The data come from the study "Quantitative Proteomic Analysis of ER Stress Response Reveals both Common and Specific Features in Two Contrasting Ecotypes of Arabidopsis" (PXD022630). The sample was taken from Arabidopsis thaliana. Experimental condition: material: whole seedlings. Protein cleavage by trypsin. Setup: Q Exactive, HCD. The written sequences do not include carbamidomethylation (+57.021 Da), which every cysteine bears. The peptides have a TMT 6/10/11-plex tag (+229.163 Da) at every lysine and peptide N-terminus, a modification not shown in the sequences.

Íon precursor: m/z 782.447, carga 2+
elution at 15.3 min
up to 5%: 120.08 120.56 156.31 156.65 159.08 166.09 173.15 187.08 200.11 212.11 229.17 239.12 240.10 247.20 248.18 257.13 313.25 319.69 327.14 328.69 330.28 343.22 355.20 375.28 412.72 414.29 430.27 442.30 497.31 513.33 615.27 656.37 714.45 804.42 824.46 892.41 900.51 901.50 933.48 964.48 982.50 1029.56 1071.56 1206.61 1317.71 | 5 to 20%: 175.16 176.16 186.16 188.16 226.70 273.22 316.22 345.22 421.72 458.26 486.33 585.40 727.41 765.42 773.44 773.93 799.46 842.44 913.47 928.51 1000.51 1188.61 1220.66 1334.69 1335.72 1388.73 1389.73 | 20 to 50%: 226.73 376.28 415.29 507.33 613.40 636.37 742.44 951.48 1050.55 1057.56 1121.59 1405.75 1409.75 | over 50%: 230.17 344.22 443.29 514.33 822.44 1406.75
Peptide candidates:
1) NVAVEGEEMK (almost certain)
PTMs: only the fixed ones | Calculated mass: 1562.8380 Da | Share of listed intensity explained: 70%
Peak assignments:
159.08 → int. EG-28
187.08 → int. EG
230.17 → tag ion
316.22 → a1
344.22 → b1
345.22 → b1 isotope
376.28 → y1
415.29 → a2
443.29 → b2
486.33 → a3
497.31 → b3-17
507.33 → y2
514.33 → b3
585.40 → a4
613.40 → b4
636.37 → y3
714.45 → a5
742.44 → b5
765.42 → y4
773.44 → precursor-18(2+)
773.93 → precursor-17(2+)
799.46 → b6
804.42 → y5-18
822.44 → y5
900.51 → a7
928.51 → b7
933.48 → y6-18
951.48 → y6
1029.56 → a8
1050.55 → y7
1057.56 → b8
1121.59 → y8
1188.61 → b9
1220.66 → y9